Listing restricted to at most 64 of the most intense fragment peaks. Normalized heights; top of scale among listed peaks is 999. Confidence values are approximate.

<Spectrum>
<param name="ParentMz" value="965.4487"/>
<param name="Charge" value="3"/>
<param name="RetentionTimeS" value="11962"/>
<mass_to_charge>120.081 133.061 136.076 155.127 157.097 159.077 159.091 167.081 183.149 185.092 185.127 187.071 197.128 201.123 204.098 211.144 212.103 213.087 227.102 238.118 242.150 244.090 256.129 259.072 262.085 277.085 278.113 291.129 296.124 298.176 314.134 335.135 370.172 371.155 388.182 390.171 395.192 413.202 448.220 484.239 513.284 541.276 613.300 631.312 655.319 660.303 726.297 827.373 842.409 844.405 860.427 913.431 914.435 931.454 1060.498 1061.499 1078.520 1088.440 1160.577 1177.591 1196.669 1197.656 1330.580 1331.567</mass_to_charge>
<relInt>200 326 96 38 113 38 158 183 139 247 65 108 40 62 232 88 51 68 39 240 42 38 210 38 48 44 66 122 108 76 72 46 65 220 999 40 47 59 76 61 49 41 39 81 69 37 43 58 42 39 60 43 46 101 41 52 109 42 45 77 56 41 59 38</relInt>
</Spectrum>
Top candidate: IGYNPDTVAFVPISGWNGDNM(ox)LEPSAN - probable
Modifications: oxidation on M21 | Elemental formula: C128H188N32O43S | Mass error: +0.5 ppm | Backbone bonds with an ion: 9 of 26 | Residues the ladder does not order: I1-N4, P5-D6, T7-A9, P12-E23
Fragment assignments:
388.182: y(4)
133.061: y(1)
185.092: int(PS)
238.118: int(PSA-H2O)
204.098: y(2)
371.155: y(4)-NH3
256.129: int(PSA)
120.081: immonium F
167.081: int(PS-H2O)
159.091: immonium W
183.149: int(PI-CO)
291.129: y(3)
157.097: int(PS-CO)
1078.520: b(10)
296.124: int(PDT-H2O)
187.071: y(2)-NH3
931.454: b(9)
136.076: immonium Y
211.144: int(PI)
631.312: int(PDTVAF)
1177.591: b(11)
298.176: int(PIS)
448.220: b(4)
314.134: int(PDT)
655.319: int(PISGWN)
213.087: int(PD)
278.113: int(YN)
370.172: y(4)-H2O
201.123: int(TV)
484.239: int(PDTVA)
413.202: int(PDTV)
1061.499: b(10)-NH3
212.103: int(NP)
262.085: int(NM(ox))
335.135: int(GYN)
842.409: b(8)-H2O
541.276: int(PISGW)
390.171: int(M(ox)LE)
197.128: int(VP)
227.102: int(EP)
159.077: int(SA)
660.303: b(6)

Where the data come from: The sample was obtained from Homo sapiens. The fragmentation method was HCD.